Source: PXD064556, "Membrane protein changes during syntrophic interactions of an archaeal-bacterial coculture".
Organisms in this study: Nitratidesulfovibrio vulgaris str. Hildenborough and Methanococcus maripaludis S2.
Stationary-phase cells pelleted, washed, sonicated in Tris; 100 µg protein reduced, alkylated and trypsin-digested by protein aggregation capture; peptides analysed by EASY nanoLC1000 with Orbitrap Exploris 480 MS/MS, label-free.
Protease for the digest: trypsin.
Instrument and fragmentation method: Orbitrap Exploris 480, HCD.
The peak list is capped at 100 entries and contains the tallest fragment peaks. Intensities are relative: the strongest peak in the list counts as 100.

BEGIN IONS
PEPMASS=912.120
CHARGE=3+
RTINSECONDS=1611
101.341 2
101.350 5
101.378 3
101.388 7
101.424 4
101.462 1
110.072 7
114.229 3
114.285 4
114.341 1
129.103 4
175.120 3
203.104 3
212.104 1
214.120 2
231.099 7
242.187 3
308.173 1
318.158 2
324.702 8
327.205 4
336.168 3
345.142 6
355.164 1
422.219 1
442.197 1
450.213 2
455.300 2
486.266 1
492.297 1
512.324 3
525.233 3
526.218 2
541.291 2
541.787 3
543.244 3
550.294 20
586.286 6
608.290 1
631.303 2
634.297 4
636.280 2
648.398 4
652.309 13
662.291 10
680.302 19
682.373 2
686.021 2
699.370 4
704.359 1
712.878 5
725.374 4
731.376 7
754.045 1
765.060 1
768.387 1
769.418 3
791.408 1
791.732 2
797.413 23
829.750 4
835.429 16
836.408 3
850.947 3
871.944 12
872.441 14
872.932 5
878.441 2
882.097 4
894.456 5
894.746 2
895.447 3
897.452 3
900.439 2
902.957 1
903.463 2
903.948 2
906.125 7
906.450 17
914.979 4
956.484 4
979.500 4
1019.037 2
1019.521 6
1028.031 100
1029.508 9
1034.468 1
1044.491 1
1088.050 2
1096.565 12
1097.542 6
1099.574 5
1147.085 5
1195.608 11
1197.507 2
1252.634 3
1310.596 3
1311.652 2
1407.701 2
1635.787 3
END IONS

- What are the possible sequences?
  TENPTHPEQYLPIDQHADRIFGR (firm, 99%)

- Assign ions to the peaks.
  175.120 → y1
492.297 → y4
648.398 → y5
324.702 → y5++
486.266 → y8++
1099.574 → y9
550.294 → y9++
712.878 → y12++
769.418 → y13++
850.947 → y14++
914.979 → y15++
979.500 → y16++
1028.031 → y17++
1096.565 → y18++
1147.085 → y19++
1195.608 → y20++
797.413 → y20+++
1252.634 → y21++
835.429 → y21+++
878.441 → y22+++
231.099 → b2
345.142 → b3
442.197 → b4
543.244 → b5
680.302 → b6
1034.468 → b9
1310.596 → b11
1635.787 → b14
541.291 → y9-H2O++
541.787 → y9-NH3++
704.359 → y12-NH3++
1019.037 → y17-H2O++
1019.521 → y17-NH3++
1088.050 → y18-NH3++
525.233 → b5-H2O
526.218 → b5-NH3
662.291 → b6-H2O
203.104 → a2
652.309 → a6
906.125 → precursor-H2O+++
906.450 → precursor-NH3+++
212.104 → int. NP
318.158 → int. PTH-H2O
336.168 → int. PTH
355.164 → int. PEQ
450.213 → int. NPTH
110.072 → immonium H